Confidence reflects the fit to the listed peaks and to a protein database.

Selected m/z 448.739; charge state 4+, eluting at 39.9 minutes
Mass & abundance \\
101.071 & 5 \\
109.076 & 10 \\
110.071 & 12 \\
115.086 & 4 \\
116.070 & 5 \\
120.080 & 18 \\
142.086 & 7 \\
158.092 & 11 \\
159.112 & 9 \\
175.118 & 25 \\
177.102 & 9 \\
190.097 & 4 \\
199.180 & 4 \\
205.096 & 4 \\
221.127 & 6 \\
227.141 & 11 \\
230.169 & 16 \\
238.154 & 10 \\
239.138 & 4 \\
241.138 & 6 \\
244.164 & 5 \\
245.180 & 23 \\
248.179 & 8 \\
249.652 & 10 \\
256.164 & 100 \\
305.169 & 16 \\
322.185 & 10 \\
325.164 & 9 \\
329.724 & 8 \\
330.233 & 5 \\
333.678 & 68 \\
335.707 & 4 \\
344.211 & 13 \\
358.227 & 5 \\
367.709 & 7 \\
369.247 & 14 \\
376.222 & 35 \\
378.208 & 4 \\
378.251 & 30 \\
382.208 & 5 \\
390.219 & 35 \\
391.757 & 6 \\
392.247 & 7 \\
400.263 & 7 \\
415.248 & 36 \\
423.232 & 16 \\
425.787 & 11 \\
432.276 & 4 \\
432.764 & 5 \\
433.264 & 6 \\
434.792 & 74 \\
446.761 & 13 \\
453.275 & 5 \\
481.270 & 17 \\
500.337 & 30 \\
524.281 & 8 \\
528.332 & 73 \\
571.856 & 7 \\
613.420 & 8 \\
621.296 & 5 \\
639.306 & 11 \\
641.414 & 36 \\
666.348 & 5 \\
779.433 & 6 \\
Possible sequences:
* (+229.16)-NHQGLLLM(+15.99)DTTFR as its M+1 isotope	0.99
PTMs: a TMT 6/10/11-plex tag on the N-terminus and oxidation on M8
Chemical formula: C75[13C]4H128N21[15N]O23S
Matched intensity: 33%
Cleavages seen: 11 of 12
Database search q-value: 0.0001
Residues the ladder does not order: L7-M8
Peak assignments: y1 +R (175.118); y2 +F (322.185); y3 +T (423.232); y4 +T (524.281); y5 +D (639.306); b1 +(+229.16)-N (344.211); b2 +H (481.270); b2++ (241.138); b3++ +Q (305.169); b4 +G (666.348); b4++ (333.678); b5 +L (779.433); b5++ (390.219); b6++ +L (446.761); y1-NH3 (158.092); y5-H2O (621.296); b4-NH3++ (325.164); a2 (453.275); imm(Q) (101.071); imm(H) (110.071); imm(F) (120.080); whole tag (230.169)

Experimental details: Species of origin: Mus musculus. Conditions of this sample: material: CD4+ T cell blasts; extract: streptavidin affinity purification; mixed: p110δ-AviTag vs control pull-down, unstimulated vs TCR-stimulated. Protease for the digest: trypsin. Spectra were acquired by HCD fragmentation; the instrument was Q Exactive Plus.